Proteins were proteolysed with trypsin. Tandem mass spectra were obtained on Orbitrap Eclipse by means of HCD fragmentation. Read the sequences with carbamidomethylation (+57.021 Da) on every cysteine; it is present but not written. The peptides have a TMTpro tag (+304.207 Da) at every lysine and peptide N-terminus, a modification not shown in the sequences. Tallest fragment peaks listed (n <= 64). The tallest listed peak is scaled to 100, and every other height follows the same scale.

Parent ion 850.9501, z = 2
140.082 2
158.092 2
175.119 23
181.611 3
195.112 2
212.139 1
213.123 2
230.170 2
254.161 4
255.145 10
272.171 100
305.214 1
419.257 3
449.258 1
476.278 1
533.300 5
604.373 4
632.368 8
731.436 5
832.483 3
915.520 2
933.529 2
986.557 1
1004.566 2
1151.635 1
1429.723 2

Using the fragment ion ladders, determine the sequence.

The 2+ precursor ion, m/z 850.9501, has neutral mass 1699.886 Da.

b ladder, starting at 1.007 for a proton, read from the N-terminus:
b1 419.257: +418.250 = N with the terminal +304.21
b2 476.278: +57.021 = G
b3 533.300: +57.022 = G
b4 632.368: +99.068 = V
b5 731.436: +99.068 = V
b6 832.483: +101.047 = T
b7 933.529: +101.046 = T
b8 1004.566: +71.037 = A
b9 1151.635: +147.069 = F
b11 1429.723: +278.088 = a gap consistent with D + Y, or M + M(+15.99)
What remains between the final b ion and the whole peptide (MH+, less water)? 253.16 = a gap consistent with P + R

These singly charged ions give only part of the sequence: NGGVVTTAF[gap 278.088][gap 253.16].

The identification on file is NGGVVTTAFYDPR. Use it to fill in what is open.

Gap 278.088 -> YD (278.090)
Gap 253.16 -> PR (253.154)
Whole peptide: calculated 1699.885 Da, measured 1699.886.

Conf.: very strong
Interpreted peaks:
158.092 y1-NH3
175.119 y1
254.161 y2-H2O
255.145 y2-NH3
272.171 y2
305.214 tag ion
419.257 b1
476.278 b2
533.300 b3
604.373 a4
632.368 b4
731.436 b5
832.483 b6
915.520 b7-H2O
933.529 b7
986.557 b8-H2O
1004.566 b8
1151.635 b9
1429.723 b11